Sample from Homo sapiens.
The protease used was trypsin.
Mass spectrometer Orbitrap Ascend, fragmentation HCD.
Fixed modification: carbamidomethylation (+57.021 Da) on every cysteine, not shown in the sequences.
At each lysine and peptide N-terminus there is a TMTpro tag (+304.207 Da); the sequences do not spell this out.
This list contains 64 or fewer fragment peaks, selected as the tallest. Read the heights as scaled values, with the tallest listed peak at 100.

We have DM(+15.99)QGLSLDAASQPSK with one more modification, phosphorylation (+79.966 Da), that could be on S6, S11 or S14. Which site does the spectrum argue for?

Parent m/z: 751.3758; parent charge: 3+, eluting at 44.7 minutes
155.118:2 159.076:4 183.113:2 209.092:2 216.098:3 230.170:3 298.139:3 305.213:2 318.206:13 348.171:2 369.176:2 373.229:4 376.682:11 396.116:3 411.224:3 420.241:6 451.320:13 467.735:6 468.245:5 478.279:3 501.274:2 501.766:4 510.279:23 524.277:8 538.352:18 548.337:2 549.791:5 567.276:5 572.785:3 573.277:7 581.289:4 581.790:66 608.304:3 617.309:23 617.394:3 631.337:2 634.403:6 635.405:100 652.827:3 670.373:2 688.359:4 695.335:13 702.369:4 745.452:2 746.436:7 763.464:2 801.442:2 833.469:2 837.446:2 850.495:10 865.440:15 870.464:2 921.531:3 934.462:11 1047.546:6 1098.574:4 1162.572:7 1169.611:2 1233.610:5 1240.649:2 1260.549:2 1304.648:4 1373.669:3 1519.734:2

The ions y_5 at 850.495, y_6 at 921.531 and b_8 at 1260.549 fit S6 and not S11. With the modification on S6 there is a fit to y_3++ at 318.206, y_2 at 538.352 and y_3 at 635.405; with it on S14 there is not. Result: site S6, DM(+15.99)QGLS(+79.97)LDAASQPSK.

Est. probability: 0.99
Fragment annotation:
int. AS 159.076
int. SQ 216.098
cleaved tag 305.213
y_3++ 318.206
y_4-H2O++ 373.229
int. S(+79.97)LD 396.116
b_1 420.241
y_1 451.320
y_2 538.352
b_2 567.276
y_3-H2O 617.394
b_3-CH4SO 631.337
y_3 635.405
b_4-CH4SO 688.359
b_3 695.335
y_4-H2O 745.452
y_4-NH3 746.436
y_4 763.464
b_5-CH4SO 801.442
y_5-NH3 833.469
a_5 837.446
y_5 850.495
b_5 865.440
y_6 921.531
b_6-H3PO4 934.462
b_7-H3PO4 1047.546
b_8-H3PO4 1162.572
b_9-H3PO4 1233.610
b_8 1260.549
b_10-H3PO4 1304.648
b_12-H3PO4 1519.734